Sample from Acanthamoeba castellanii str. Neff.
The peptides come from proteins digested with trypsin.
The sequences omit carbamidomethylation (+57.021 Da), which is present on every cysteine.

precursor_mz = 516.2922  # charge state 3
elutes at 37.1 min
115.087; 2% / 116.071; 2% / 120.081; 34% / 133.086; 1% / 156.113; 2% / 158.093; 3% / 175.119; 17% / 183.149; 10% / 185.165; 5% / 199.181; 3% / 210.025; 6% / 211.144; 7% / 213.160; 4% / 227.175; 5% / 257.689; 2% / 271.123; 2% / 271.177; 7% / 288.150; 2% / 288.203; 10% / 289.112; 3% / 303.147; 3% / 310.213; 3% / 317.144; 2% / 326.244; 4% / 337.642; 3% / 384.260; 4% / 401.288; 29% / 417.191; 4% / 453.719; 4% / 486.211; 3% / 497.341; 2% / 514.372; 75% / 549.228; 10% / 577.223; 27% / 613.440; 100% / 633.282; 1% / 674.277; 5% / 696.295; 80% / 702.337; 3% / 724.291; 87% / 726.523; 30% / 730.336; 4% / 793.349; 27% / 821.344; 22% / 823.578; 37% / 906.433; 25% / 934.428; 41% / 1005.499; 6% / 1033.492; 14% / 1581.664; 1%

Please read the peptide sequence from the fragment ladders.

The precursor ion (m/z 516.2922, charge 3+) has a neutral mass of 1545.855 Da.

y series, read from the C-terminus, starting from water plus a proton (19.018):
y1 175.119: +156.101 = R
y2 288.203: +113.084 = L/I
y3 401.288: +113.085 = L/I
y4 514.372: +113.084 = L/I
y5 613.440: +99.068 = V
y6 726.523: +113.083 = L/I
y7 823.578: +97.055 = P
Last y -> MH+ (whole peptide): 723.28 = a gap that this step does not resolve

From the N-terminus, the b series, with one proton (1.007) as its origin:
b2 288.150: +287.143 = a gap, perhaps M + R, or T + W
b3 417.191: +129.041 = E
b4 577.223: +160.032 = C(+57.02)
b5 724.291: +147.068 = F
b6 821.344: +97.053 = P
b7 934.428: +113.084 = L/I
b8 1033.492: +99.064 = V

That gives [gap 287.143]ECFPLVLLLR; these steps do not settle the rest. I and L are not distinguished.

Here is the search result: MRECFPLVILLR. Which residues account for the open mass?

Gap 287.143 -> MR (287.142)
The whole peptide comes to 1545.852 Da, against 1545.855 measured.

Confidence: near certain
Explained peaks:
y1 175.119
y2 288.203
y3 401.288
y4 514.372
y4++ 257.689
y5 613.440
y6 726.523
y7 823.578
b2 288.150
b3 417.191
b4 577.223
b4++ 289.112
b5 724.291
b6 821.344
b7 934.428
b8 1033.492
y1-NH3 158.093
y2-NH3 271.177
y3-NH3 384.260
y4-NH3 497.341
b2-NH3 271.123
a4 549.228
a5 696.295
a6 793.349
a7 906.433
a8 1005.499
int PL-CO 183.149
int LV-CO 185.165
int IL-CO 199.181
int PL 211.144
int LV 213.160
int IL 227.175
int PLV 310.213
int LVI 326.244
imm(F) 120.081